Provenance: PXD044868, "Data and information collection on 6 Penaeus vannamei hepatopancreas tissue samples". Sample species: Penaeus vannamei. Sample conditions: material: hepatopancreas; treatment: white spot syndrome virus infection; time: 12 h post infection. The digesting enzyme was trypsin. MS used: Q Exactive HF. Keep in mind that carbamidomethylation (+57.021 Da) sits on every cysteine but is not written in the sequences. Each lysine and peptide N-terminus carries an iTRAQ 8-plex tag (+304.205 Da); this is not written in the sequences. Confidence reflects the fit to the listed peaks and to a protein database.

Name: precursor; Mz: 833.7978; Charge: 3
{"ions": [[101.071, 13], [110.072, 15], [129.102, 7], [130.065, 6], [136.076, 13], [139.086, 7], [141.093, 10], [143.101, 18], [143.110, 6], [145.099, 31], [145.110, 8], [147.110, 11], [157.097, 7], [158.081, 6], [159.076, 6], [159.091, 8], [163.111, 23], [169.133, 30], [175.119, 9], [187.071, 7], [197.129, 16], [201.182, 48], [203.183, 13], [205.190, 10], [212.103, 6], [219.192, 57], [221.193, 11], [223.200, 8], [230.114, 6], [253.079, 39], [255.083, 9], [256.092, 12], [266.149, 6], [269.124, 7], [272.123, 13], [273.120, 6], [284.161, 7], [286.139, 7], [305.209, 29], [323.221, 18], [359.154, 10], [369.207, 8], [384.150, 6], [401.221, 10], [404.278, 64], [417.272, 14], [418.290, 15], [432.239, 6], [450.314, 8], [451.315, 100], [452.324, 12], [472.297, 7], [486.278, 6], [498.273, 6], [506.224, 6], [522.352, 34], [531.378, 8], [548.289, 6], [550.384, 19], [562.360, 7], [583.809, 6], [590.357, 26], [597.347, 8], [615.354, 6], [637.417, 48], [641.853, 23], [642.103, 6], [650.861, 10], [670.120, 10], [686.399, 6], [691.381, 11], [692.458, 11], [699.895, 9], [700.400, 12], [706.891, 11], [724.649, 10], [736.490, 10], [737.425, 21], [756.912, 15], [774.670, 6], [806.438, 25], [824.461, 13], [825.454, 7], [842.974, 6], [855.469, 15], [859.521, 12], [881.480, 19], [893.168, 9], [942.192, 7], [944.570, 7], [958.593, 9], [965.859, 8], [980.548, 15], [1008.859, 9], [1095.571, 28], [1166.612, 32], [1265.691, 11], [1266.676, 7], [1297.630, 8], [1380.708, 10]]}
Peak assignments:
451.315: y_1 +K
550.384: y_2 +V
637.417: y_3 +S
736.490: y_4 +V
417.272: y_5(2+) +P
404.278: b_1 +V
590.357: b_2 +W
737.425: b_3 +F
824.461: b_4 +S
881.480: b_5 +G
980.548: b_6 +V
1095.571: b_7 +D
1166.612: b_8 +A
1265.691: b_9 +V
1380.708: b_10 +D
944.570: y_6-NH3
472.297: y_6-H2O(2+)
806.438: b_4-H2O
562.360: a_2
266.149: internal PVS-H2O
272.123: internal GVD
284.161: internal PVS
286.139: internal VDA
359.154: internal SGVD
101.071: immonium Q
159.091: immonium W
Proposed sequence: VWFSGVDAVDGTQPVSVK [very strong]
Modifications: only the fixed ones
Elemental formula: C100[13C]14H179N27[15N]2O33
Monoisotopic mass: 2498.3630 Da
Error: +3.4 ppm
Cleavages seen: 15 of 17
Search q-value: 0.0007
Protein: Uncharacterized protein (C7M84_002121, A0A423TRU5)
Species: Penaeus vannamei